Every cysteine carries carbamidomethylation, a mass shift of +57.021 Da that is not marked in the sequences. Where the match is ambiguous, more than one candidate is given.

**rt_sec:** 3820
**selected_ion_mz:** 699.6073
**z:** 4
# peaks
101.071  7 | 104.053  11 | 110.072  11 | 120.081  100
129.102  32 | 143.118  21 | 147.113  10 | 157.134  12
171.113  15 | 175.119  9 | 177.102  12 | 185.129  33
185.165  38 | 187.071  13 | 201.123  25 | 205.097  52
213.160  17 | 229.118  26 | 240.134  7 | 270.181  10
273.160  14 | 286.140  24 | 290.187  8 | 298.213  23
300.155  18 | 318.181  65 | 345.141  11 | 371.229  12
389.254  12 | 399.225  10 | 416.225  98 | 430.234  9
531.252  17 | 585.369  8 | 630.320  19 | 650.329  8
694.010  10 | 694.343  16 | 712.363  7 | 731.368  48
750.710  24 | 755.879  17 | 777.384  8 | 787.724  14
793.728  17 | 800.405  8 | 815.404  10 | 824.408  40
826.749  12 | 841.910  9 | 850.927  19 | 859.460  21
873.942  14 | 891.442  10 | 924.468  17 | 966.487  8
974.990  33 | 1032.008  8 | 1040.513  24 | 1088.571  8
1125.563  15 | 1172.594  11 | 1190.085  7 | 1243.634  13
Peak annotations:
175.119: y1 +R
416.225: y4 +GPS
531.252: y5 +D
630.320: y6 +V
731.368: y7 +T
859.460: y8 +K
430.234: y8^2+
1088.571: y10 +TQ
712.363: y13^2+ +YTA
755.879: y14^2+ +S
824.408: y15^2+ +H
873.942: y16^2+ +V
924.468: y17^2+ +T
974.990: y18^2+ +T
650.329: y18^3+
1040.513: y19^2+ +M
694.010: y19^3+
1125.563: y21^2+ +GL
750.710: y21^3+
1190.085: y22^2+ +E
793.728: y22^3+
826.749: y23^3+ +V
205.097: b2 +FG
318.181: b3 +I
1243.634: y12-NH3
815.404: y15-H2O^2+
177.102: a2
290.187: a3
143.118: internal GI-CO
171.113: internal GI
185.165: internal IV-CO
187.071: internal EG
201.123: internal TV
213.160: internal IV
229.118: internal VE
270.181: internal GIV
286.140: internal VEG
300.155: internal EGL
399.225: internal GIVE
101.071: Imm-Q
104.053: Imm-M
110.072: Imm-H
120.081: Imm-F
694.343: y19^3+ isotope
Assignment: FGIVEGLMTTVHSYTATQKTVDGPSR
Confidence: 99%
Alternatives: none found
Elemental formula: C122H195N33O40S; Calculated monoisotopic mass: 2794.3960 Da; Precursor error: +1.5 ppm; Matched intensity: 79%; Bond coverage: 18 of 25; From protein: Glyceraldehyde-3-phosphate dehydrogenase, testis-specific (GAPDHS, O14556); Protein positions: 240-265; Neutral mass: 2794.400 Da; Order taken from the database: F1-G2, G6-L7, Y14-A16, T17-Q18, G23-S25

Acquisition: The sample comes from Homo sapiens. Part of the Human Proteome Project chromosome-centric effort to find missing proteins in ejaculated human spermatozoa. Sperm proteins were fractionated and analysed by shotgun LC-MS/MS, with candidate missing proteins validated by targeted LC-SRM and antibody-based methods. Experimental condition: material: ejaculated spermatozoa. Digestion protease: trypsin. Fragmentation: HCD.